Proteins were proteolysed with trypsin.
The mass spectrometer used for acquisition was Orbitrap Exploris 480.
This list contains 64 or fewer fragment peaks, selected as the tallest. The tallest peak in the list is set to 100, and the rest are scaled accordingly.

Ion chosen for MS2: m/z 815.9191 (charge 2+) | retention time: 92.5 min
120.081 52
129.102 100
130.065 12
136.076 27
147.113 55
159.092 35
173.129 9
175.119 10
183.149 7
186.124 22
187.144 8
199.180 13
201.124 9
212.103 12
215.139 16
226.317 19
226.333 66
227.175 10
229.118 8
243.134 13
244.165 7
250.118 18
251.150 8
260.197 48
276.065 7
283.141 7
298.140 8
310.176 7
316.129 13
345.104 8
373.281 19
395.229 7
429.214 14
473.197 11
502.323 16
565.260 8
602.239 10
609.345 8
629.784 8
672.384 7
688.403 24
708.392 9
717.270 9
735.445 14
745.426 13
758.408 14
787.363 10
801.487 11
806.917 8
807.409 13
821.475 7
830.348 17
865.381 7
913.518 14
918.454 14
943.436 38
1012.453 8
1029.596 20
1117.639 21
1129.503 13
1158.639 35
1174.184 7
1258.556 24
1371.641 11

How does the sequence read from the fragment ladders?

For precursor m/z 815.9191 and charge 2+: neutral mass 1629.824 Da.

y-ion ladder, read starting at the C-terminus, from H2O plus a proton (19.018):
y1 147.113: +128.095 = K
y2 260.197: +113.084 = L/I
y3 373.281: +113.084 = L/I
y4 502.323: +129.042 = E
y5 688.403: +186.080 = W
y6 801.487: +113.084 = L/I
y8 1029.596: +228.109 = perhaps D + L/I, or E + V, or M + P (order unknown)
y9 1158.639: +129.043 = E
Between the last y ion and the whole peptide (MH+): 472.19 = a gap that this step does not resolve

b ions: N-terminus first, starting mass one proton (1.007):
b? 345.104: +344.097 = a gap that this step does not resolve
b? 473.197: +128.093 = K
b? 602.239: +129.042 = E
b? 717.270: +115.031 = D
b? 830.348: +113.078 = L/I
b? 943.436: +113.088 = L/I
b? 1258.556: +315.120 = perhaps E + W (order unknown)
b? 1371.641: +113.085 = L/I
Last b ion to whole peptide (MH+, less water): 241.18 = perhaps K + L/I (order unknown)

Reading, N- to C-terminus: [344.097]KEDLLWELLK (unresolved stretches are given as masses). L is written for L/I.

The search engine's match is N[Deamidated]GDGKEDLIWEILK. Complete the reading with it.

344.097 Da is N[Deamidated]GDG, whose residues add up to 344.097.
Calculated mass 1629.825 Da; observed 1629.824 Da.

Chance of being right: 99%
Interpreted peaks: y_1 (147.113), y_2 (260.197), y_3 (373.281), y_4 (502.323), y_5 (688.403), y_6 (801.487), y_8 (1029.596), y_9 (1158.639), y_11++ (672.384), y_13++ (758.408), b_4 (345.104), b_5 (473.197), b_6 (602.239), b_7 (717.270), b_8 (830.348), b_9 (943.436), b_10++ (565.260), b_11 (1258.556), b_11++ (629.784), b_12 (1371.641), y_1-H2O (129.102), precursor-H2O++ (806.917), precursor-NH3++ (807.409), int GK (186.124), int LI-CO (199.180), int DL-CO (201.124), int EI-CO (215.139), int LI (227.175), int DL (229.118), int EI (243.134), int WE (316.129), int IWE (429.214), Imm-W (159.092)